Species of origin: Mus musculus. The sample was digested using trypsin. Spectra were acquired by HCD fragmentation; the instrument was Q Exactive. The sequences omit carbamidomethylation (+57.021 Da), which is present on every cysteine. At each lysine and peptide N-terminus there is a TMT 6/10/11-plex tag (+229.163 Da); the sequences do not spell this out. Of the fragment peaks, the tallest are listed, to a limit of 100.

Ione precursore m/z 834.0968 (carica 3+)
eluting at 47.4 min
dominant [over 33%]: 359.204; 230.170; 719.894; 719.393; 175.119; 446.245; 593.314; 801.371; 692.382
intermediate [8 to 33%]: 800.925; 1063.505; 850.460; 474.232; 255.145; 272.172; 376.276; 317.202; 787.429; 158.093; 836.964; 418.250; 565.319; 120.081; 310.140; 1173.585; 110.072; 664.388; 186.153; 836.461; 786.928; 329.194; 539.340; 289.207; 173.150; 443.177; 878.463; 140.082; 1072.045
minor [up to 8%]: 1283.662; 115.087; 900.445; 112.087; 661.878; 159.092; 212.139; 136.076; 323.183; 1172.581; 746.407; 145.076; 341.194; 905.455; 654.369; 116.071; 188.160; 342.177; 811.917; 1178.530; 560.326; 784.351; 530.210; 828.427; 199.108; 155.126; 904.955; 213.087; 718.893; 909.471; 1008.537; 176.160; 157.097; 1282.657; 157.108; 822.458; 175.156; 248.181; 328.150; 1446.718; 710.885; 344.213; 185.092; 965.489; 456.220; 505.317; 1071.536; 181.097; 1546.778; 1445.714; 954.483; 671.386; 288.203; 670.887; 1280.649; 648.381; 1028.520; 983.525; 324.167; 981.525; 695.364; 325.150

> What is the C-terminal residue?
The residue is arginine (R).

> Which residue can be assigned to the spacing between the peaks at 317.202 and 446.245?
For a gap of 129.043, the match is glutamate (E), with residue mass 129.043.

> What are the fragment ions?
175.119 y1 +R
272.172 y2 +P
359.204 y3 +S
474.232 y4 +D
801.371 y7 +PTE
900.445 y8 +V
1063.505 y9 +Y
1178.530 y10 +D
811.917 y12²⁺ +SK
904.955 y13²⁺ +W
954.483 y14²⁺ +V
317.202 b1 +S
446.245 b2 +E
593.314 b3 +F
692.382 b4 +V
878.463 b5 +W
965.489 b6 +S
661.878 b7²⁺ +K
719.393 b8²⁺ +D
800.925 b9²⁺ +Y
850.460 b10²⁺ +V
1071.536 b14²⁺
157.108 y1-H2O
158.093 y1-NH3
255.145 y2-NH3
341.194 y3-H2O
342.177 y3-NH3
456.220 y4-H2O
784.351 y7-NH3
710.885 b8-NH3²⁺
289.207 a1
418.250 a2
565.319 a3
664.388 a4
828.427 precursor-NH3³⁺
157.097 SP-CO internal
181.097 PT-H2O internal
185.092 SP internal
199.108 PT internal
310.140 PTE-H2O internal
328.150 PTE internal
443.177 PTED internal
530.210 PTEDS internal
560.326 SKD internal
746.407 WSKD internal
112.087 imm(R-NH3)
120.081 imm(F)
136.076 imm(Y)
159.092 imm(W)
230.170 intact tag
719.894 b8²⁺ isotope
905.455 y13²⁺ isotope
1072.045 b14²⁺ isotope

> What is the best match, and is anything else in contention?
SEFVWSKDYVPTEDSPR
Confidence in the match: confident

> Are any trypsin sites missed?
Total missed: 1 (after K7).

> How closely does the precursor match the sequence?
m/z (calc) = 834.0969; error = -0.1 ppm.

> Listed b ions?
b1, b2, b3, b4, b5, b6, b7, b8, b9, b10 and b14.

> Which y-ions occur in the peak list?
y1, y2, y3, y4, y7, y8, y9, y10, y12, y13 and y14.